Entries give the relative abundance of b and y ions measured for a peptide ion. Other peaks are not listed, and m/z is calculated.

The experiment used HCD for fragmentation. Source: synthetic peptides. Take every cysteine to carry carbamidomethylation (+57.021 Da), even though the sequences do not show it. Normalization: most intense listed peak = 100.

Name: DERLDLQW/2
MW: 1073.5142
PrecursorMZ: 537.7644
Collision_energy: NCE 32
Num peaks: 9
205.0972 63 y1+
315.1481 16 b5++
371.6901 3 b6++
401.1779 8 b3+
435.7194 2 b7++
514.2620 15 b4+
629.2889 100 b5+
742.3730 61 b6+
870.4316 92 b7+

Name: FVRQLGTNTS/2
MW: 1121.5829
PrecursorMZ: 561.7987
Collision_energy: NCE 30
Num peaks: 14
106.0499 7 y1+
207.0975 61 y2+
247.1441 15 b2+
321.1405 7 y3+
401.7321 9 b7++
403.2452 19 b3+
458.7536 22 b8++
509.2774 51 b9++
531.3038 28 b4+
644.3879 81 b5+
701.4093 44 b6+
802.4570 86 b7+
876.4534 32 y8+
916.4999 100 b8+

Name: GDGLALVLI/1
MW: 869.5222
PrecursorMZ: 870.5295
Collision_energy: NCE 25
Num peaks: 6
245.1860 11 y2+
343.1612 11 b4+
414.1983 25 b5+
527.2824 59 b6+
626.3508 100 b7+
739.4349 51 b8+

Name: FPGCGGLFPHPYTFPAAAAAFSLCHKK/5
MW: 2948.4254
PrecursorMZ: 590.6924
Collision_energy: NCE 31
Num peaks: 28
147.1128 31 y1+
245.1284 5 b2+
275.2078 14 y2+
386.7104 6 y6++
412.2667 8 y3+
457.9116 60 y13+++
460.2446 35 y7++
495.7631 45 y8++
531.2817 61 y9++
535.7474 21 b10++
566.8002 62 y10++
572.2973 31 y4+
602.3188 100 y11++
637.8373 65 y12++
665.8055 43 b12++
673.0086 6 y18+++
685.3814 25 y5+
686.3637 83 y13++
689.3076 19 b7+
716.3293 86 b13++
772.4134 65 y6+
789.8635 75 b14++
836.3760 8 b8+
873.9085 14 b16++
919.4818 45 y7+
990.5189 30 y8+
1061.5560 21 y9+
1070.4877 34 b10+

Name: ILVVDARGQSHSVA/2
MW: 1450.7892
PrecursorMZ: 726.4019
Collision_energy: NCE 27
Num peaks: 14
227.1754 36 b2+
326.2438 21 b3+
413.2143 14 y4+
563.7836 14 y11++
588.8278 29 b11++
613.3178 21 y12++
632.3439 100 b12++
681.8781 57 b13++
912.4646 7 y9+
952.5574 14 b9+
1027.4916 14 y10+
1039.5895 14 b10+
1126.5599 14 y11+
1225.6284 7 y12+

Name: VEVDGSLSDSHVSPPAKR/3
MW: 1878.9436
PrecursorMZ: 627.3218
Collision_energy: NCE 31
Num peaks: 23
175.1190 17 y1+
229.1183 100 b2+
303.2139 2 y2+
328.1867 6 b3+
443.2137 3 b4+
446.2616 2 y8++
471.3038 5 y4+
489.7776 11 y9++
547.2911 5 y10++
568.3566 38 y5+
590.8071 18 y11++
647.3491 13 y12++
655.3886 47 y6+
690.8651 12 y13++
719.3759 54 y14++
754.4570 17 y7+
776.8893 68 y15++
826.4235 99 y16++
890.9448 16 y17++
978.5479 10 y9+
1093.5748 4 y10+
1180.6069 9 y11+
1293.6909 2 y12+

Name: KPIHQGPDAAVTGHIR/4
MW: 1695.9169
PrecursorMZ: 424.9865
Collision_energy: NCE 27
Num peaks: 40
175.1190 7 y1+
213.1346 13 y3++
226.1550 2 b2+
238.6526 5 b4++
241.6453 11 y4++
288.2030 12 y2+
292.1692 38 y5++
302.6819 7 b5++
331.1927 10 b6++
339.2391 4 b3+
341.7034 13 y6++
346.1893 18 y10+++
365.1965 2 y11+++
377.2219 8 y7++
379.7190 1 b7++
405.8875 1 b12+++
407.8827 3 y12+++
412.7405 9 y8++
437.2325 12 b8++
453.5690 17 y13+++
470.2540 6 y9++
472.7511 42 b9++
476.2980 17 b4+
482.2834 61 y4+
491.2637 5 y14+++
508.2696 64 b10++
518.7803 16 y10++
523.6146 50 y15+++
547.2911 15 y11++
557.8038 9 b11++
583.3311 100 y5+
604.3566 2 b5+
611.3204 3 y12++
661.3780 3 b6+
679.8499 5 y13++
682.3995 23 y6+
753.4366 9 y7+
824.4737 4 y8+
939.5007 3 y9+
1015.5320 3 b10+

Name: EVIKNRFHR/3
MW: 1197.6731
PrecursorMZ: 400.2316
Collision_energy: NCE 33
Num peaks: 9
175.1190 57 y1+
229.1183 3 b2+
308.1773 6 y4++
312.1779 6 y2+
365.1988 24 y5++
429.2463 94 y6++
459.2463 10 y3+
485.7883 100 y7++
535.3225 13 y8++